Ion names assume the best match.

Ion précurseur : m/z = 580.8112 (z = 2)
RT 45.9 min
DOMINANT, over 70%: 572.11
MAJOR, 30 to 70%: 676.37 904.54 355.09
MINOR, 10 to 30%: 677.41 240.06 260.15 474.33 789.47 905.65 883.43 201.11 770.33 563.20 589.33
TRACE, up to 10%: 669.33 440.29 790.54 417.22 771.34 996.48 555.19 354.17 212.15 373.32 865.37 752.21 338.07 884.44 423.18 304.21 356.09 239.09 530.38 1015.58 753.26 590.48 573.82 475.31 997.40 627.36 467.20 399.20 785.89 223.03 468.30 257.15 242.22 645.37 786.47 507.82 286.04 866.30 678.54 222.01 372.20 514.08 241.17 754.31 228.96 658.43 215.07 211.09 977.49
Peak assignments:
  572.11 p-H2O^2
  676.37 y6
  904.54 y8
  355.09 b3-NH3
  677.41 y6 13C
  240.06 b2-NH3
  260.15 y2
  474.33 y4
  789.47 y7
  905.65 y8 13C
  883.43 b8-H2O
  770.33 b7-H2O
  589.33 y5
  669.33 b6-H2O
  790.54 y7 13C
  996.48 b9-H2O
  555.19 b5-NH3
  354.17 b3-H2O
  373.32 y3
  356.09 b3-NH3 13C
  239.09 b2-H2O
  1015.58 y9-NH3
  590.48 y5 13C
  475.31 y4 13C
  467.20 b4-H2O
  257.15 b2
  242.22 y2-H2O
  372.20 b3
  658.43 y6-H2O
Possible peptides: {"QQDISDTLLK": "99%"}
Share of listed intensity explained: 74% | Measured neutral mass: 1159.608 Da | Residues whose order the peaks leave open: L9-K10

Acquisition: Sample species: Arabidopsis thaliana. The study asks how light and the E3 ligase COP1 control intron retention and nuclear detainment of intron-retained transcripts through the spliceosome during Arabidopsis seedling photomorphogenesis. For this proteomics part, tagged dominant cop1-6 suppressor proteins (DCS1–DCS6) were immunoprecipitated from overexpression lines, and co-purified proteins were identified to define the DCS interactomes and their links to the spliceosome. The protease used was trypsin. MS2 spectra: HCD, acquired on Orbitrap Fusion. Fragments were measured at unit resolution, so match them within 0.5 m/z.